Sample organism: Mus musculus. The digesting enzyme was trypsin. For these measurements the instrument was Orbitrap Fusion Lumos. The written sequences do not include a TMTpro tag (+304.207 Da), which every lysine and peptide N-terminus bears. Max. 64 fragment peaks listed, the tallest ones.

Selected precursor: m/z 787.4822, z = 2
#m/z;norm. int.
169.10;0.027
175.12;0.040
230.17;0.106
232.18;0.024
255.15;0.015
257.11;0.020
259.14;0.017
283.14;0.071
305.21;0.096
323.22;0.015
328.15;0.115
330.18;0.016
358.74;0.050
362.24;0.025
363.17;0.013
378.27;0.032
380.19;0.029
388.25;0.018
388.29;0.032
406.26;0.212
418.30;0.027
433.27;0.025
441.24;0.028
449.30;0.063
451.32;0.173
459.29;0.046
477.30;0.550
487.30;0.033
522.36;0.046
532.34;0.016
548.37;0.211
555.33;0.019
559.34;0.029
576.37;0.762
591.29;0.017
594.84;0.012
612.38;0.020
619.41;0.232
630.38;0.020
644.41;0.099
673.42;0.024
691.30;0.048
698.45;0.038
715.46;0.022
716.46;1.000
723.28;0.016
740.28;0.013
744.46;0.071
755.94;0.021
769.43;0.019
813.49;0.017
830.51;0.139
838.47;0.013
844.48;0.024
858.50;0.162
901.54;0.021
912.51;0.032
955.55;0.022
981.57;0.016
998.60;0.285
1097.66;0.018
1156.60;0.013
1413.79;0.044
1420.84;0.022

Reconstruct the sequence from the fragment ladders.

The precursor has m/z 787.4822 and charge 2+, which gives a neutral mass of 1572.950 Da.

The y ions, taken from the C-terminus, build up from water plus a proton (19.018):
y1 451.32: +432.30 = K(+304.21)
y2 522.36: +71.04 = A
y3 619.41: +97.05 = P
y4 716.46: +97.05 = P
y5 830.51: +114.05 = N
y6 901.54: +71.03 = A
y7 998.60: +97.06 = P
y8 1097.66: +99.06 = V
From the final y ion to the whole peptide (MH+): 476.30 = a gap that could be A + T, after taking off the terminal +304.21

b ladder as read from the N-terminus, with a proton (1.007) as the base:
b1 406.26: +405.25 = T with the terminal +304.21
b2 477.30: +71.04 = A
b3 576.37: +99.07 = V
b4 673.42: +97.05 = P
b5 744.46: +71.04 = A
b6 858.50: +114.04 = N
b7 955.55: +97.05 = P
Final b -> MH+ less water: 600.40 = a stretch of undetermined residues

Assigned peptide TAVPANPPAK, theoretical mass 1572.948 Da.

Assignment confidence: very strong
Assigned peaks: 451.32 -> y1, 522.36 -> y2, 619.41 -> y3, 716.46 -> y4, 830.51 -> y5, 901.54 -> y6, 998.60 -> y7, 1097.66 -> y8, 406.26 -> b1, 477.30 -> b2, 576.37 -> b3, 673.42 -> b4, 744.46 -> b5, 858.50 -> b6, 955.55 -> b7, 698.45 -> y4-H2O, 813.49 -> y5-NH3, 981.57 -> y7-NH3, 459.29 -> b2-H2O, 378.27 -> a1, 449.30 -> a2, 548.37 -> a3, 169.10 -> internal-PA, 283.14 -> internal-PAN, 380.19 -> internal-PANP, 305.21 -> whole tag